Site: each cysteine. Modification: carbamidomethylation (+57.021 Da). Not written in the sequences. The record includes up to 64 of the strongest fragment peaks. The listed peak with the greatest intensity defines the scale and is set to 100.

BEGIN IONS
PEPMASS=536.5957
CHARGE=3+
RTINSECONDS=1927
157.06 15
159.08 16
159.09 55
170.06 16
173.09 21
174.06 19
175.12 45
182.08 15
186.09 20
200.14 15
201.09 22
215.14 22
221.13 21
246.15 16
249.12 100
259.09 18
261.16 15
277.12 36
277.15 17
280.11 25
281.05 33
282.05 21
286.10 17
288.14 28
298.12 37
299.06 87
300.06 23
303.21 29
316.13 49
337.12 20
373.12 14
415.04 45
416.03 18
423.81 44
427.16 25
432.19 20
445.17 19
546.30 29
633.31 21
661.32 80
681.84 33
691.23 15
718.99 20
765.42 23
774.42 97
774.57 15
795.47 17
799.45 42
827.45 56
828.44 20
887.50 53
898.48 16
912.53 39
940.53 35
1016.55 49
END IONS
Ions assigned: 175.12: y1+ +R | 303.21: y2+ +K | 546.30: y4+ +NE | 661.32: y5+ +D | 774.42: y6+ +L | 887.50: y7+ +I | 1016.55: y8+ +E | 277.12: b2+ +FE | 249.12: a2+ | 427.16: internal-EEW-H2O | 445.17: internal-EEW | 159.09: Imm-W
Best hit: FEEWEILDNEKR, 99%
Chemical formula: C72H106N18O24; Mass error: +1.6 ppm; Matched intensity: 36%; Cleavages seen: 8 of 11; Measured neutral mass: 1606.765 Da; Residues whose order the peaks leave open: F1-E2, E3-W4, N9-E10

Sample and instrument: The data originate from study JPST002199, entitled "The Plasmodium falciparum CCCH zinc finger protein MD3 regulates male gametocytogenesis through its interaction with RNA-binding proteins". Sample conditions: organism: Plasmodium falciparum. Peptides were produced with trypsin as the protease. MS2 fragmentation method: HCD.